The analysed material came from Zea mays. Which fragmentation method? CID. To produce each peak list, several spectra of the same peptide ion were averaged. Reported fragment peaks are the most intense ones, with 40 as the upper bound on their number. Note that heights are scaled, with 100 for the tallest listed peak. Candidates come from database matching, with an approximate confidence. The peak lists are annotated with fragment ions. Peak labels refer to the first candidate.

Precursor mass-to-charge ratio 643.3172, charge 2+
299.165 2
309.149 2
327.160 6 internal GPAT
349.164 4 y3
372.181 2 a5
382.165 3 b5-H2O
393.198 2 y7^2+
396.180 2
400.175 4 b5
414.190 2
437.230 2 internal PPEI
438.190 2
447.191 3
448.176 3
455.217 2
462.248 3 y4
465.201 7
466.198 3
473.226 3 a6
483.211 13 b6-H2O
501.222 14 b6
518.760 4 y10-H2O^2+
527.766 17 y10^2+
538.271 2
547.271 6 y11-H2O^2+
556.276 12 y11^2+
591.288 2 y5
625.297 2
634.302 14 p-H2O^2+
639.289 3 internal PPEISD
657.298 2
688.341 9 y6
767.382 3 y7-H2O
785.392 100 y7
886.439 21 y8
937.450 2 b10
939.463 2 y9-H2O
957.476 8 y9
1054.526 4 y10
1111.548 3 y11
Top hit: SSGPATPPEISDK
Certainty: 0.99
Competing matches: nothing close
Monoisotopic mass: 1284.6198 Da
Bonds covered: 9 of 12